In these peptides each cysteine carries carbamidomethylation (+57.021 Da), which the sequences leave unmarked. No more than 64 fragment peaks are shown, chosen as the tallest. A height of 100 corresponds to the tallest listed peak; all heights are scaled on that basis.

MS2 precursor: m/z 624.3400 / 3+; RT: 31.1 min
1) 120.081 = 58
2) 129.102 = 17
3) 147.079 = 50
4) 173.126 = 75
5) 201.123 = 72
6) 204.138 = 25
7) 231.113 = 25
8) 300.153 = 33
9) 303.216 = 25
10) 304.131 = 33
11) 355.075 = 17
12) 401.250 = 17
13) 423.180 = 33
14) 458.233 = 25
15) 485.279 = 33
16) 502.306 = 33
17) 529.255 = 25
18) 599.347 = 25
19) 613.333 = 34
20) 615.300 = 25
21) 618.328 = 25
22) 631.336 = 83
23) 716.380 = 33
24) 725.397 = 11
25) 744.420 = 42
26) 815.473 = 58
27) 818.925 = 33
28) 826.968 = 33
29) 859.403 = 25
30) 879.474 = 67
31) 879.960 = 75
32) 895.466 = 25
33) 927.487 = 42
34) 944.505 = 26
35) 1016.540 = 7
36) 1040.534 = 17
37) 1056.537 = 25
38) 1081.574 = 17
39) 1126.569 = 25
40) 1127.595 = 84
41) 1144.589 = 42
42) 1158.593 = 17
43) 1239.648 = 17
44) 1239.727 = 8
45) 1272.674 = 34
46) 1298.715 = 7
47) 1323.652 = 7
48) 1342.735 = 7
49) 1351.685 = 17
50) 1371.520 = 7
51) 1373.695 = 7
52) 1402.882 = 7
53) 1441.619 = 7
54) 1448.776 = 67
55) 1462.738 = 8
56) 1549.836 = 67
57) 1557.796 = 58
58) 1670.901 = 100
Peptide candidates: {"LSLDAVKEAEALEQAVGK": 0.99}
Theoretical neutral mass: 1870.0048 Da; Precursor error: -3.5 ppm; Intensity explained: 54%; Bonds covered: 11 of 17; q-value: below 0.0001; Measured neutral mass: 1869.998 Da; Stretches of unproven order: D4-V6, E8-A9, Q14-V16, G17-K18
Peak annotations: y2 = 204.138, y5 = 502.306, y6 = 631.336, y7 = 744.420, y8 = 815.473, y9 = 944.505, y11 = 1144.589, y12 = 1272.674, y15 = 1557.796, y16 = 1670.901, y17++ = 879.474, b2 = 201.123, b6 = 599.347, b10 = 1056.537, b11 = 1127.595, y1-H2O = 129.102, y5-NH3 = 485.279, y6-H2O = 613.333, y9-NH3 = 927.487, y11-H2O = 1126.569, b13-H2O = 1351.685, a2 = 173.126, prec-H2O+++ = 618.328

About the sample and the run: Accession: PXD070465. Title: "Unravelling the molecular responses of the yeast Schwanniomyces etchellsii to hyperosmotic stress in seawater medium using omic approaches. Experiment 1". Protein cleavage by trypsin. Acquired on TripleTOF 6600+.